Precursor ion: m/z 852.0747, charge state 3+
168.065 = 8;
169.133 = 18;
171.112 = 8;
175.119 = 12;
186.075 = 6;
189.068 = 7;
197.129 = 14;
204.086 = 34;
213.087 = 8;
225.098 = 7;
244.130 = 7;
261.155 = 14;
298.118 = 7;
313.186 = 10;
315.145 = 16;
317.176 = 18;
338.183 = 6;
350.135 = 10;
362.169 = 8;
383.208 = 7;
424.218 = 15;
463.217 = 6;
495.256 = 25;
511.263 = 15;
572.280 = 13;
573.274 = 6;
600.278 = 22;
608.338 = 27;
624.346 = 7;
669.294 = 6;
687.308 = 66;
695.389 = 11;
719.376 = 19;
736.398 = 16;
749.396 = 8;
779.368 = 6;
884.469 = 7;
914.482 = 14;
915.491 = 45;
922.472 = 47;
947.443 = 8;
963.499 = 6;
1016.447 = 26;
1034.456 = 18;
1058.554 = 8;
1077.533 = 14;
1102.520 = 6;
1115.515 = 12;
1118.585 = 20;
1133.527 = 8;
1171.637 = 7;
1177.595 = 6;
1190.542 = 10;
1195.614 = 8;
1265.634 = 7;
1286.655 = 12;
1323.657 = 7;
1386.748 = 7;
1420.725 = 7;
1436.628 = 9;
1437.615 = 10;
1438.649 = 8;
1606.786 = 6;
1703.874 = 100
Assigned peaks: 261.155 y2 +NK | 424.218 y3 +Y | 495.256 y4 +A | 608.338 y5 +L | 736.398 y6 +Q | 922.472 y7 +W | 1118.585 y9 +PV | 350.135 b3 +DAY | 463.217 b4 +L | 600.278 b5 +H | 687.308 b6 +S | 1034.456 b9 +PYS | 1133.527 b10 +V | 1190.542 b11 +G | 1436.628 b13 +MD | 244.130 y2-NH3 | 719.376 y6-NH3 | 669.294 b6-H2O | 1016.447 b9-H2O | 1115.515 b10-H2O | 572.280 a5 | 169.133 internal PV-CO | 189.068 internal GM | 197.129 internal PV | 213.087 internal DP | 225.098 internal HS | 313.186 internal QLA | 315.145 internal WQ | 338.183 internal LHS | 383.208 internal PVW | 511.263 internal PVWQ | 624.346 internal PVWQL | 695.389 internal PVWQLA
Peptide candidates:
1. DAYLHSPYSVGMDPVWQLAYNK: 99%
PTMs: none | Elemental formula: C118H168N28O34S | Calculated mass: 2553.1998 Da | Precursor mass error: +0.9 ppm | Backbone bonds with an ion: 14 of 21 | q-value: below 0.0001 | Source protein: V-type proton ATPase subunit a (g.13598, A0A1B6GVP0) | Stretches of unproven order: D1-Y3, P7-S9, M12-D13, P14-V15, N21-K22

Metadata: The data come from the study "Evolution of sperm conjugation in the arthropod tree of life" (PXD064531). Sample details: organism: Cuerna striata; material: spermatostyles (pooled from several males); extract: SDS-PAGE gel slice, in-gel tryptic digest; fraction: gel slice 2. Digestion: trypsin. The mass spectrometer was Orbitrap Fusion Lumos.